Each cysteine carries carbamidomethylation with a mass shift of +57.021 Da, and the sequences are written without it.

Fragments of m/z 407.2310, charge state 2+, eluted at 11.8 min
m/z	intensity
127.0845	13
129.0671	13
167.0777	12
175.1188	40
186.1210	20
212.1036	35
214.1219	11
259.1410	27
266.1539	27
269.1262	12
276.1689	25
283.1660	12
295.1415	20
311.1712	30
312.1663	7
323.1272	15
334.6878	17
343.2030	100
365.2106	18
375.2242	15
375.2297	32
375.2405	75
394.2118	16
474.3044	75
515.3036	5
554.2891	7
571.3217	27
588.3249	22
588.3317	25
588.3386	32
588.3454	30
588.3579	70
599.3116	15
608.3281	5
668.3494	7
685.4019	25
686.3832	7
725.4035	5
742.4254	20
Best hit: AGPNVVTR
Confidence in the match: 0.99
PTMs: none; Elemental formula: C34H60N12O11; Intensity explained: 53%; Bond coverage: 7 of 7; Observed mass: 812.447 Da; Residues the ladder does not order: none
Ion assignments: b2 at 129.0671, y1 at 175.1188, int(PN) at 212.1036, y2-NH3 at 259.1410, int(GPN) at 269.1262, y2 at 276.1689, int(PNV) at 311.1712, y6-NH3^2 at 334.6878, y6^2 at 343.2030, y3 at 375.2297, y4 at 474.3044, y5-NH3 at 571.3217, y5 at 588.3454, y6 at 685.4019, y7-NH3 at 725.4035, y7 at 742.4254

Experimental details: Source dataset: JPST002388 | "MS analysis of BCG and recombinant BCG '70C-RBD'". The sample: organism: Mycobacterium bovis BCG; medium: Sauton medium; extract: SDS-PAGE gel band, in-gel trypsin digest. The proteins were cleaved with trypsin. Instrument | TripleTOF 5600.